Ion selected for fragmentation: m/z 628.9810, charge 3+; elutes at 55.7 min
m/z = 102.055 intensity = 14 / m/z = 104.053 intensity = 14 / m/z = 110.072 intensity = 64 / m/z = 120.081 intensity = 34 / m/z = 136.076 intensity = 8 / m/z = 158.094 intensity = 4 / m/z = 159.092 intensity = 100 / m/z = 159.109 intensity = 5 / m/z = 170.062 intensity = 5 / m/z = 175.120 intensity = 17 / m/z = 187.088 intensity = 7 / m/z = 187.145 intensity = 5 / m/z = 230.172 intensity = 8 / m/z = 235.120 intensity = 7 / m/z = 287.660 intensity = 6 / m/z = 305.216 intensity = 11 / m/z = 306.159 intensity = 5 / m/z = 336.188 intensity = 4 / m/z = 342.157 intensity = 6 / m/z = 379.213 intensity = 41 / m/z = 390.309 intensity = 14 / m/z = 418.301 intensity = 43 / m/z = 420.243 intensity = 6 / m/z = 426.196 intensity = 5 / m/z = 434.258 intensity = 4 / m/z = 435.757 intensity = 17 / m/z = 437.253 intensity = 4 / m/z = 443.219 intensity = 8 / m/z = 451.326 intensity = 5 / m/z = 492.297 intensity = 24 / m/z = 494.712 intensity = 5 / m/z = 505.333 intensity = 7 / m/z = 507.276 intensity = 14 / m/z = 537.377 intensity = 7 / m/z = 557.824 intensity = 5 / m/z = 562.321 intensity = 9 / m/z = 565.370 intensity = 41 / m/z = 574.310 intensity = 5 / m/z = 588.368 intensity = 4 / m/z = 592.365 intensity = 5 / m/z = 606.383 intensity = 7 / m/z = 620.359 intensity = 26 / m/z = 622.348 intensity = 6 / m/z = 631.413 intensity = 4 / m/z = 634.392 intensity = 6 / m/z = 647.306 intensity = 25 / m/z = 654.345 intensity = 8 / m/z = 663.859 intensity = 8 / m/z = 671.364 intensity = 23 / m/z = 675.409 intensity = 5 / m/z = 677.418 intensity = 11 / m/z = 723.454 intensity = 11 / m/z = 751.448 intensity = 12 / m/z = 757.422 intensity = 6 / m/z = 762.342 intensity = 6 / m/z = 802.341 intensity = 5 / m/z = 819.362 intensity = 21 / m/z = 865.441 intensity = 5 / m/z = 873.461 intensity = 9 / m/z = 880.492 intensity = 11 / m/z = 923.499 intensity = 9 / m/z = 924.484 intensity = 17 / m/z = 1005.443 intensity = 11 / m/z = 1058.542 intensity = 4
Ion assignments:
y1	175.120
y2	306.159
y3	443.219
y5	647.306
y6	762.342
y7	819.362
y8	1005.443
b1	418.301
b2	565.370
b3	751.448
b4	880.492
y1-NH3	158.094
y3-NH3	426.196
y7-NH3	802.341
y8-NH3^2	494.712
a1	390.309
a2	537.377
a3	723.454
internal-GFH	342.157
imm(E)	102.055
imm(M)	104.053
imm(H)	110.072
imm(F)	120.081
imm(W)	159.092
whole tag	305.216
Top hit: (tmtpro)-LFWEWGDGFHMR (99%)
Mods: a TMTpro tag on the N-terminus
Molecular formula: C84[13C]7H122N20[15N]2O20S
Monoisotopic mass: 1883.9102 Da
Matched intensity: 58%
Bond coverage: 10 of 11
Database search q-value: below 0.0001
Source protein: Cap-specific mRNA (nucleoside-2'-O-)-methyltransferase 1 (Cmtr1, Q9DBC3)
Stretches of unproven order: G8-F9

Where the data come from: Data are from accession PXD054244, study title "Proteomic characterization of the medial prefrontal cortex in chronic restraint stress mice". Species sampled: Mus musculus. Conditions of this sample: material: medial prefrontal cortex. Proteolysis was carried out with trypsin. Instrument = Orbitrap Fusion Lumos.